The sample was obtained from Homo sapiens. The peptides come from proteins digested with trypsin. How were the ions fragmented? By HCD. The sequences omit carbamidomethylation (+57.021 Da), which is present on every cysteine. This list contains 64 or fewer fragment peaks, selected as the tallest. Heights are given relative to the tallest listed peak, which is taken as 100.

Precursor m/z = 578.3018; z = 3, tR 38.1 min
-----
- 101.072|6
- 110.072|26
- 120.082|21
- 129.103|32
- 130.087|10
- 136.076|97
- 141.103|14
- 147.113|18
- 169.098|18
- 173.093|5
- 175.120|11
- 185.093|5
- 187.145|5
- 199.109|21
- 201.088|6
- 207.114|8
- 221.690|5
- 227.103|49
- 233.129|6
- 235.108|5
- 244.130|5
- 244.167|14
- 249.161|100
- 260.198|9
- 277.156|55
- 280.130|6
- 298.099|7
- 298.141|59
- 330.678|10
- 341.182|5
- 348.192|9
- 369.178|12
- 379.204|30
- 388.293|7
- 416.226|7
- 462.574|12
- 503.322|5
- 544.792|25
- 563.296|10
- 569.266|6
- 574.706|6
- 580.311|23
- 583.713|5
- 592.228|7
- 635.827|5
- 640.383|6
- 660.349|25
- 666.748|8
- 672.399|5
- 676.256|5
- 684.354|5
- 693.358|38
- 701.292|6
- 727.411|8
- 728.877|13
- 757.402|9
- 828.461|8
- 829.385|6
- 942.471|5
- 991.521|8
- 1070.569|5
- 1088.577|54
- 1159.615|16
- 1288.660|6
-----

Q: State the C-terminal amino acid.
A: The residue is lysine (K).

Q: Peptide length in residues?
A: Length: 15 residues.

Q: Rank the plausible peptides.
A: IYAPEAPYTSHDKLK
Chance of being right: 99%

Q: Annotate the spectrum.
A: imm H = 110.07 | y1-18 = 129.10 | y1-17 = 130.09 | imm Y = 136.08 | internal AP-28 = 141.10 | y1 = 147.11 | internal AP = 169.10 | internal EA-28 = 173.09 | internal PE-28 = 199.11 | internal EA = 201.09 | internal YA-28 = 207.11 | internal PE = 227.10 | internal YA = 235.11 | internal DK = 244.13 | a2 = 249.16 | y2 = 260.20 | b2 = 277.16 | internal APE-18 = 280.13 | internal APE = 298.14 | b3 = 348.19 | internal APEA = 369.18 | y3 = 388.29 | y12^3 = 462.57 | y4 = 503.32 | y9^2 = 544.79 | y10^2 = 580.31 | y11-18^2 = 635.83 | y5 = 640.38 | y12-18^2 = 684.35 | y12^2 = 693.36 | internal PYTSHD = 701.29 | y6 = 727.41 | y13^2 = 728.88 | y7 = 828.46 | y8 = 991.52 | y9-18 = 1070.57 | y9 = 1088.58 | y10 = 1159.62 | y11 = 1288.66